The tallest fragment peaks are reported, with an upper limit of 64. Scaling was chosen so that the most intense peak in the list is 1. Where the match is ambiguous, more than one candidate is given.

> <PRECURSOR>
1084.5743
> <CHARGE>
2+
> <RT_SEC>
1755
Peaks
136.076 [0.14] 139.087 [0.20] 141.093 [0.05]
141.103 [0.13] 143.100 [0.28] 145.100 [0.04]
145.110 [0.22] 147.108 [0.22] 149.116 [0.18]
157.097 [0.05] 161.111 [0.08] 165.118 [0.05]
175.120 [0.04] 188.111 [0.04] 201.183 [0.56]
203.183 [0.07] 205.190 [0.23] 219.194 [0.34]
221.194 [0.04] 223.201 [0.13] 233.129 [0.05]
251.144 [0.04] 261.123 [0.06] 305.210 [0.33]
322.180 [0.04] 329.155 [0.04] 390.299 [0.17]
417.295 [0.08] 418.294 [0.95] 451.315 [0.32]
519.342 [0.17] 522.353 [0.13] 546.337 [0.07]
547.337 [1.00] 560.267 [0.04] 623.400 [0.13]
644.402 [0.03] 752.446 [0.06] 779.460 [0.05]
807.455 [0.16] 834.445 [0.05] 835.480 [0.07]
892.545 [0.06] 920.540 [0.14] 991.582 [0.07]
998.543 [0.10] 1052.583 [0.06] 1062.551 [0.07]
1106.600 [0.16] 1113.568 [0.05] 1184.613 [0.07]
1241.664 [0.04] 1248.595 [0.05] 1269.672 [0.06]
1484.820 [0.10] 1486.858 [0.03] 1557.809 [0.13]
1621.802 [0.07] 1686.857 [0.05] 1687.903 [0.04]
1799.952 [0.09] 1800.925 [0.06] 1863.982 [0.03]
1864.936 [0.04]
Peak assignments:
- 451.315: y1+ +K[iTRAQ8plex]
- 522.353: y2+ +A
- 623.400: y3+ +T
- 752.446: y4+ +E
- 1062.551: y6+ +YM[Oxidation]
- 1248.595: y8+ +AD
- 1621.802: y11+ +PYI
- 418.294: b1+ +[iTRAQ8plex]-I
- 547.337: b2+ +E
- 644.402: b3+ +P
- 807.455: b4+ +Y
- 920.540: b5+ +I
- 991.582: b6+ +A
- 1106.600: b7+ +D
- 1269.672: b8+ +Y
- 835.480: y5-CH4SO+
- 998.543: y6-CH4SO+
- 1113.568: y7-CH4SO+
- 1184.613: y8-CH4SO+
- 1557.809: y11-CH4SO+
- 1686.857: y12-CH4SO+
- 390.299: a1+
- 519.342: a2+
- 779.460: a4+
- 892.545: a5+
- 1241.664: a8+
- 233.129: PY-CO internal
- 261.123: PY internal
- 560.267: PYIAD internal
- 136.076: imm Y
- 305.210: whole tag
First choice: [iTRAQ8plex]-IEPYIADYM[Oxidation]ETAK[iTRAQ8plex] 99%
Molecular formula: C84[13C]14H154N20[15N]2O30S | Theoretical neutral mass: 2167.1332 Da | Share of listed intensity explained: 57% | Backbone bonds with an ion: 12 of 12 | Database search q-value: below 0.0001 | Residues the ladder does not order: none

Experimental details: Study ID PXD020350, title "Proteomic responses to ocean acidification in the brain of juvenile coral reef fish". The sample analysed here came from Acanthochromis polyacanthus. Sample details: material: whole brain; time: juvenile, 5 weeks old; extract: protein, tryptic peptides, SCX fractionated; mixed channels: control and elevated CO2 (short-term, long-term, inter-generational) for sensitive and tolerant parental phenotypes. The enzyme used for digestion was trypsin. For these measurements the instrument was Q Exactive HF.